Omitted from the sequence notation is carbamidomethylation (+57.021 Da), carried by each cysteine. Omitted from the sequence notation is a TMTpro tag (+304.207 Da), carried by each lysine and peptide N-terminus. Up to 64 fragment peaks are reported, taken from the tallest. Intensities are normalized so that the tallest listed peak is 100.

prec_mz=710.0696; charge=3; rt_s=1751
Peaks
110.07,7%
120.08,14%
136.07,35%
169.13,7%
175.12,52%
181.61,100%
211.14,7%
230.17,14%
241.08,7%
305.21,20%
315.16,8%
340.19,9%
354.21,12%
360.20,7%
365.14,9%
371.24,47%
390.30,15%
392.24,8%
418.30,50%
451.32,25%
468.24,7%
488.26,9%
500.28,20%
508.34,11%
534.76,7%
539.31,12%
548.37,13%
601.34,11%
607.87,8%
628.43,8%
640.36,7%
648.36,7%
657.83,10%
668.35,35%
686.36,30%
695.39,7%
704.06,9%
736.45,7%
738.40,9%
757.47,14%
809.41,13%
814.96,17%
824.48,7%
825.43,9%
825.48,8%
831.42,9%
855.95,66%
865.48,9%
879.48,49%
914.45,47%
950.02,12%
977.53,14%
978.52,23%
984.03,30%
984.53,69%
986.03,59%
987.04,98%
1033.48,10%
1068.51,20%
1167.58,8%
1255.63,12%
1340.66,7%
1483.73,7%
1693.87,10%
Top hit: LPLEVTTRPSTEEPVR
Reliability: 99%
Modified residues: only the fixed ones
Formula: C87[13C]7H159N23[15N]2O30
Precursor mass error: +0.4 ppm
Explained intensity: 39%
Taxon: Homo sapiens
Order not fixed by the main ion series: P2-L3, V5-R8, P9-T11, P14-V15
Peak assignments: y1+ 175.12, whole tag 305.21, y5++ 315.16, internal PLE 340.19, y3-NH3+ 354.21, y3+ 371.24, a1+ 390.30, b1+ 418.30, y4+ 500.28, b8++ 607.87, b3+ 628.43, y12++ 686.36, precursor-H2O+++ 704.06, b4+ 757.47, b12++ 814.96, y15++ 855.95, b13++ 879.48, y8+ 914.45, y11-NH3+ 1255.63, y13-NH3+ 1483.73, y15-NH3+ 1693.87

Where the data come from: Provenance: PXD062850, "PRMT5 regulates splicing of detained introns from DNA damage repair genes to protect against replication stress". organism=Homo sapiens. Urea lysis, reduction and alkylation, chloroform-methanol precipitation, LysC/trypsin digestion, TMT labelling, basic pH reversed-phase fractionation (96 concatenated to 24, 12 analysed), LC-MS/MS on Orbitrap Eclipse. Experimental condition: material: Merkel cell carcinoma cells. Proteins were digested with trypsin. Spectra were acquired by HCD fragmentation; the instrument was Orbitrap Eclipse.